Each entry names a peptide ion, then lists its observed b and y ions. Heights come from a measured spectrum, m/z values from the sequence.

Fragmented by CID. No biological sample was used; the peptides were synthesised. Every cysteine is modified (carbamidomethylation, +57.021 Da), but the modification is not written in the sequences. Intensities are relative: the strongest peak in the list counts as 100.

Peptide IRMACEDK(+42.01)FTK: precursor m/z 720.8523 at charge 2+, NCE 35
#1 248.160;8 = y2
#2 270.192;3 = b2
#3 395.229;10 = y3
#4 401.233;3 = b3
#5 405.206;1 = y6(2+)
#6 472.270;6 = b4
#7 485.221;2 = y7(2+)
#8 523.742;6 = b8(2+)
#9 565.334;67 = y4
#10 597.276;2 = b9(2+)
#11 632.301;7 = b5
#12 647.800;11 = b10(2+)
#13 664.310;6 = y10(2+)
#14 680.361;15 = y5
#15 761.343;19 = b6
#16 809.404;4 = y6
#17 876.370;100 = b7
#18 969.435;9 = y7
#19 1040.472;5 = y8
#20 1046.476;39 = b8
#21 1171.512;18 = y9
#22 1193.544;48 = b9
#23 1294.592;23 = b10

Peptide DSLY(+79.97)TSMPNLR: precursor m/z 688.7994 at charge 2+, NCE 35
#1 288.203;6 = y2
#2 315.673;5 = y5(2+)
#3 316.150;2 = b3
#4 359.189;3 = y6(2+)
#5 402.246;2 = y3
#6 499.299;100 = y4
#7 531.228;20 = y8(2+)
#8 559.180;35 = b4
#9 587.770;68 = y9(2+)
#10 630.339;17 = y5
#11 631.286;7 = y10(2+)
#12 660.228;20 = b5
#13 717.371;13 = y6
#14 747.260;6 = b6
#15 818.419;36 = y7
#16 878.300;35 = b7
#17 975.353;2 = b8
#18 1061.449;26 = y8
#19 1089.396;1 = b9
#20 1174.533;10 = y9
#21 1202.480;7 = b10

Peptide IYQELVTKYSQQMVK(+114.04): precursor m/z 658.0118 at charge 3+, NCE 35
#1 246.136;2 = y3(2+)
#2 261.156;46 = y1
#3 277.155;13 = b2
#4 310.165;2 = y4(2+)
#5 360.224;21 = y2
#6 374.195;2 = y5(2+)
#7 405.213;7 = b3
#8 417.711;2 = y6(2+)
#9 488.279;4 = b8(2+)
#10 491.265;11 = y3
#11 499.242;4 = y7(2+)
#12 534.256;9 = b4
#13 563.290;9 = y8(2+)
#14 569.811;5 = b9(2+)
#15 613.327;9 = b10(2+)
#16 613.814;23 = y9(2+)
#17 619.323;19 = y4
#18 647.340;16 = b5
#19 663.348;2 = y10(2+)
#20 677.356;4 = b11(2+)
#21 719.890;25 = y11(2+)
#22 741.385;63 = b12(2+)
#23 746.408;24 = b6
#24 747.382;9 = y5
#25 784.411;47 = y12(2+)
#26 806.906;24 = b13(2+)
#27 834.414;12 = y6
#28 847.456;19 = b7
#29 848.440;100 = y13(2+)
#30 856.440;70 = b14(2+)
#31 929.972;23 = y14(2+)
#32 975.551;6 = b8
#33 997.477;9 = y7
#34 1138.614;3 = b9
#35 1225.646;2 = b10
#36 1226.620;1 = y9
#37 1353.705;2 = b11